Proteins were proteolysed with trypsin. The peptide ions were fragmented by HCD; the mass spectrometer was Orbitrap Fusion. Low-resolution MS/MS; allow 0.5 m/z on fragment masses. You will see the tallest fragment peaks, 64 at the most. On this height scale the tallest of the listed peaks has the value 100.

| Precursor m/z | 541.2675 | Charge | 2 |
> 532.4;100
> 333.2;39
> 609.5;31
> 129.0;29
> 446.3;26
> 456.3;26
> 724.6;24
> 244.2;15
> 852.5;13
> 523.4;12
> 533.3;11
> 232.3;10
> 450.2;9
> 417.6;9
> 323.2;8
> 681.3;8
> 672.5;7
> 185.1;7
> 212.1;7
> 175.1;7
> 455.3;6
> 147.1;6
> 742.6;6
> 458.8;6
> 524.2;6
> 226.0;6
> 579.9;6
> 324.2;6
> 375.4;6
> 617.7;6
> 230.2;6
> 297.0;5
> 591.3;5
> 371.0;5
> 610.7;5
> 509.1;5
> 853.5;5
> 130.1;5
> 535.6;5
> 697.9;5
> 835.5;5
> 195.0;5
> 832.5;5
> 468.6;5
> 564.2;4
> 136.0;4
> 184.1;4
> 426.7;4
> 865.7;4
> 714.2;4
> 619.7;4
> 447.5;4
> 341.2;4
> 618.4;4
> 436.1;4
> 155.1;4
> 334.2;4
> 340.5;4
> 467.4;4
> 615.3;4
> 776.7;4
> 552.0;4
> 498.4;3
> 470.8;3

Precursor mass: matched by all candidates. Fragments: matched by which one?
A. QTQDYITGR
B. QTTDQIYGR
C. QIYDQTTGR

A. b and y ions matched to peaks: 9 for A, 6 for B and 3 for C.

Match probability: 0.99
Annotated peaks: 175.1 [y1]; 232.3 [y2]; 333.2 [y3]; 446.3 [y4]; 609.5 [y5]; 724.6 [y6]; 852.5 [y7]; 230.2 [b2]; 591.3 [y5-H2O]; 835.5 [y7-NH3]; 341.2 [b3-NH3]; 455.3 [b4-H2O]; 456.3 [b4-NH3]; 618.4 [b5-H2O]; 832.5 [b7-H2O]; 532.4 [p-H2O++]; 853.5 [y7 iso1]